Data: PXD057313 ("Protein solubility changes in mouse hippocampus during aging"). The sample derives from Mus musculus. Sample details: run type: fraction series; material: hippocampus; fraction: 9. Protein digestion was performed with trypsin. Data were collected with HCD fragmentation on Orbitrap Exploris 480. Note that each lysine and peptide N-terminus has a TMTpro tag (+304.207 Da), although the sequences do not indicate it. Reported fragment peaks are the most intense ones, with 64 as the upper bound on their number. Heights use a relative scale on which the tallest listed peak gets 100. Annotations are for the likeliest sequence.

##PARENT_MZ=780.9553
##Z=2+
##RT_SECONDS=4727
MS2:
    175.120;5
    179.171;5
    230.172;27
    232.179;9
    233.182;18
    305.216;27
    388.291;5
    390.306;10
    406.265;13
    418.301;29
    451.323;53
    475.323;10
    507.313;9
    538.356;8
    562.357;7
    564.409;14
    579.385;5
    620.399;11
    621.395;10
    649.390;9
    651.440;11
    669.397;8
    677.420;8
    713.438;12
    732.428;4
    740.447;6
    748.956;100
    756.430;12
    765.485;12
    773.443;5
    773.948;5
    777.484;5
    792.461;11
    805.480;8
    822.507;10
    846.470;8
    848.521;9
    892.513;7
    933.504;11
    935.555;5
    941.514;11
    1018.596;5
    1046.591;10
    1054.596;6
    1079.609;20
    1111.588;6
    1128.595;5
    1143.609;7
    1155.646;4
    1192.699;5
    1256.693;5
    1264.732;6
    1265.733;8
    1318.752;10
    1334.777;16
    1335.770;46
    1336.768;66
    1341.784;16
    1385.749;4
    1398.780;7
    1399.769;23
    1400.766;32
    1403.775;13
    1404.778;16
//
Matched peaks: 451.323 -> y1, 305.216 -> tag ion, 406.265 -> b1, 756.430 -> y4, 941.514 -> y6, 620.399 -> b3, 507.313 -> b2, 669.397 -> y3, 538.356 -> y2, 677.420 -> b4, 805.480 -> b5, 892.513 -> b6, 1054.596 -> y7, 777.484 -> a5, 1155.646 -> y8
Candidates:
- TTLGQSMSK (99%)
Elemental formula: C54[13C]14H119N13[15N]4O21S
Monoisotopic mass: 1559.8838 Da
Error: +7.8 ppm
Share of listed intensity explained: 21%
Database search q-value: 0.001
Protein match: Kinesin-like protein KIF1B (Kif1b, Q60575)
Residues: 1241-1249
Measured neutral mass: 1559.896 Da